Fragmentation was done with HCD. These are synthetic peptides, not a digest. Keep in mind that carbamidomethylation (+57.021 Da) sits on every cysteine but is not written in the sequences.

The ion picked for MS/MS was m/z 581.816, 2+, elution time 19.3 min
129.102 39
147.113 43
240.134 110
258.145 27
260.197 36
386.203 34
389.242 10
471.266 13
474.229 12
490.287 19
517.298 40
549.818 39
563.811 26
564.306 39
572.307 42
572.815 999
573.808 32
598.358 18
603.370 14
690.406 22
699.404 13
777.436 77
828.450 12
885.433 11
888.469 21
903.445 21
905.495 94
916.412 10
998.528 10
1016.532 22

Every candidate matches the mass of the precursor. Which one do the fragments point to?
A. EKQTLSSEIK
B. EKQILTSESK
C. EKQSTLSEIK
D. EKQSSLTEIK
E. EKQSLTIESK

(D)
Matching b and y ions: 10 for A, 7 for B, 11 for C, 13 for D and 8 for E.

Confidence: 90%
Peaks accounted for: 572.815: parent-18^2, 240.134: b2-18, 905.495: y8, 777.436: y7, 147.113: y1, 517.298: y9^2, 129.102: y1-18, 260.197: y2, 386.203: b3, 258.145: b2, 1016.532: b9, 690.406: y6, 888.469: y8-17, 903.445: b8, 490.287: y4, 603.370: y5, 885.433: b8-18, 389.242: y3, 998.528: b9-18